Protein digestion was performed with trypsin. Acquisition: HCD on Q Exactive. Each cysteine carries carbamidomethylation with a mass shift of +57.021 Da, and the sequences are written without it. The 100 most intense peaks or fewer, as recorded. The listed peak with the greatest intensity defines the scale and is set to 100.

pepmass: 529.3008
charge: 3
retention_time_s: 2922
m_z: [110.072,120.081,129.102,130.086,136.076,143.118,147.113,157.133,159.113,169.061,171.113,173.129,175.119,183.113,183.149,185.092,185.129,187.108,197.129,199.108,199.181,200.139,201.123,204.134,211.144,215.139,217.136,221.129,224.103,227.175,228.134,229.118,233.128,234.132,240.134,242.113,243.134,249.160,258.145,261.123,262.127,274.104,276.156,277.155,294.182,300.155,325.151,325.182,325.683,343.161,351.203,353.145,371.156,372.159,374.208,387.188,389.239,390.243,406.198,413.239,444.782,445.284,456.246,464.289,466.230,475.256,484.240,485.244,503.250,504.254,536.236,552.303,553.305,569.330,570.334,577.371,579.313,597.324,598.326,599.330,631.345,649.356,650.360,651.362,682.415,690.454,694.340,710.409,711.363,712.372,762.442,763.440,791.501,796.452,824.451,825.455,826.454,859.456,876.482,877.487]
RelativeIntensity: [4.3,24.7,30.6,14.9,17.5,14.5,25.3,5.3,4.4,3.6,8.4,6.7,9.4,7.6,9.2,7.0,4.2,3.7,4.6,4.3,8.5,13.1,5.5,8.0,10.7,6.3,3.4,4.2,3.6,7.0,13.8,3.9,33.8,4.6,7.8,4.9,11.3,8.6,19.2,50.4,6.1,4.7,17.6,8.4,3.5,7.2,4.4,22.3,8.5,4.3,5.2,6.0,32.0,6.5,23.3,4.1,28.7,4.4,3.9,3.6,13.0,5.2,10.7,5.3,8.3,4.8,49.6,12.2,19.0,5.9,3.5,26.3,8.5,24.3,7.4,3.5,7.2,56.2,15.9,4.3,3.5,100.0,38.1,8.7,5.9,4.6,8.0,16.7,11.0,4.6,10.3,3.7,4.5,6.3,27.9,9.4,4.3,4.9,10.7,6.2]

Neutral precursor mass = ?
M = (m/z − 1.00728) × 3 = 1584.881 Da.

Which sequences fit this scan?
IPSGELLNLPYLEK (99%)

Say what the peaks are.
mz,ion
649.36,y5
597.32,b6
261.12,internal-PY
484.24,b5
650.36,y5 isotope
233.13,internal-PY-CO
371.16,internal-PSGE
129.10,y1-H2O
389.24,y3
824.45,b8
552.30,y4
147.11,y1
569.33,a6
374.21,internal-LPY
325.18,y5++
258.15,y2-H2O
503.25,internal-PYLE
276.16,y2
136.08,immonium Y
710.41,b7
598.33,b6 isotope
130.09,y1-NH3
228.13,internal-LN
200.14,internal-LN-CO
485.24,b5 isotope
243.13,internal-EL
211.14,b2
456.25,a5
876.48,y7
762.44,y6
825.46,b8 isotope
183.15,a2
651.36,y5 2nd isotope
249.16,internal-YL-CO
553.31,y4 isotope
325.68,y5++ isotope
199.18,internal-LL-CO
277.16,internal-YL
466.23,b5-H2O
570.33,a6 isotope
300.16,internal-GEL
579.31,b6-H2O
227.18,internal-LL
185.09,internal-PS
372.16,internal-PSGE isotope
215.14,internal-EL-CO
796.45,a8
877.49,y7 isotope
262.13,internal-PY isotope
504.25,internal-PYLE isotope
682.42,a7
242.11,internal-PSG
859.46,y7-NH3
274.10,internal-SGE
234.13,internal-PY-CO isotope
390.24,y3 isotope
826.45,b8 2nd isotope
599.33,b6 2nd isotope
387.19,internal-SGEL
406.20,internal-YLE
763.44,y6 isotope
413.24,internal-GELL
224.10,internal-PSG-H2O
631.35,y5-H2O

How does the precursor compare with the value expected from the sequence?
m/z (calc) = 529.2994; error = +2.7 ppm.

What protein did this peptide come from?
Sialic acid synthase NeuB (neuB, B6EHB9), residues 118 to 131.

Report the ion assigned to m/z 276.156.
The identity of the m/z 276.156 peak is y2: the last 2 residues (EK), charge 1+.